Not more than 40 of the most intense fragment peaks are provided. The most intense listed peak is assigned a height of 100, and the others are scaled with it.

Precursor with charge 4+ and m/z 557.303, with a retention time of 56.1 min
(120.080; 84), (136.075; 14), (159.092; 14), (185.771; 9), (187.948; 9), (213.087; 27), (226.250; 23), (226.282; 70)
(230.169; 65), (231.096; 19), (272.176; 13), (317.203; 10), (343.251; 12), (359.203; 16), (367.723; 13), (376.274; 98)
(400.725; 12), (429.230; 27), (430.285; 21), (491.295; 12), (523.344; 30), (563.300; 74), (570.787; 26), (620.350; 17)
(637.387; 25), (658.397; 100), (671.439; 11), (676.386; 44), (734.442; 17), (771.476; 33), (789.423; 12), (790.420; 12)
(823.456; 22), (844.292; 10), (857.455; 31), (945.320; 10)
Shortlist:
- [TMT6plex]-SLLDIISDPDAGT[Dehydrated]PEDK[TMT6plex], 85%
Modifications: a TMT 6/10/11-plex tag on the N-terminus, dehydration on T13 and a TMT 6/10/11-plex tag on K17
Molecular formula: C92[13C]8H162N20[15N]2O34
Monoisotopic mass: 2225.1833 Da
Explained intensity: 45%
Backbone bonds with an ion: 11 of 16
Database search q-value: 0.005
Taxon: Homo sapiens
Fragment matches: 376.274 is y1, 491.295 is y2, 620.350 is y3, 359.203 is y4++, 400.725 is y5++, 857.455 is y6, 429.230 is y6++, 570.787 is y9++, 317.203 is b1, 430.285 is b2, 658.397 is b4, 771.476 is b5, 230.169 is whole tag

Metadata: Derived from Homo sapiens. Sample details: strain: SaOS-2; material: osteosarcoma cells; tmt mix: MST4 overexpression and empty vector control, three replicates each. Protein cleavage by trypsin. These are HCD spectra acquired on Orbitrap Fusion.